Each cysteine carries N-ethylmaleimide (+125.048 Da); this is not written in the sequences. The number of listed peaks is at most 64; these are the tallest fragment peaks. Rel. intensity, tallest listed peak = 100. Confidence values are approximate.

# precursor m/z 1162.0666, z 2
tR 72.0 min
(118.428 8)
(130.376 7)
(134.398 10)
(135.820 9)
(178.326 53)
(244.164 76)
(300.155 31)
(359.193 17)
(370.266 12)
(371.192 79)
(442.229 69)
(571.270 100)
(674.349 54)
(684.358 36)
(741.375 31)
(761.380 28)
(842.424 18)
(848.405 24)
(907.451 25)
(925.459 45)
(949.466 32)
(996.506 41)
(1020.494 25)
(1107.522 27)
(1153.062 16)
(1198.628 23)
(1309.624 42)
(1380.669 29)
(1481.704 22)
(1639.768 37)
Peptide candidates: {"(+42.01)-SVAAAELGTTATTSATSSPAFDPK": "confident, 99%"}
Molecular formula: C99H159N25O39
Residues whose order the peaks leave open: S1-A3, P19-F21, P23-K24
Fragment annotation: 244.164 y2, 300.155 b3, 359.193 y3, 371.192 b4, 442.229 b5, 571.270 b6, 674.349 y6, 684.358 b7, 741.375 b8, 761.380 y7, 842.424 b9, 848.405 y8, 925.459 b10-H2O, 949.466 y9, 996.506 b11-H2O, 1020.494 y10, 1107.522 y11, 1153.062 precursor-H2O 2+, 1309.624 y13, 1380.669 y14, 1481.704 y15, 1639.768 y17

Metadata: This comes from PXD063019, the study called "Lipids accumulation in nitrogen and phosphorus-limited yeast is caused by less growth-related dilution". The study's record names Yarrowia lipolytica and Rhodotorula toruloides. The sample: strain: IFO0880; material: cells; method: label-free data-dependent acquisition, Orbitrap Fusion Lumos. Digestion: trypsin. Frag. method: HCD.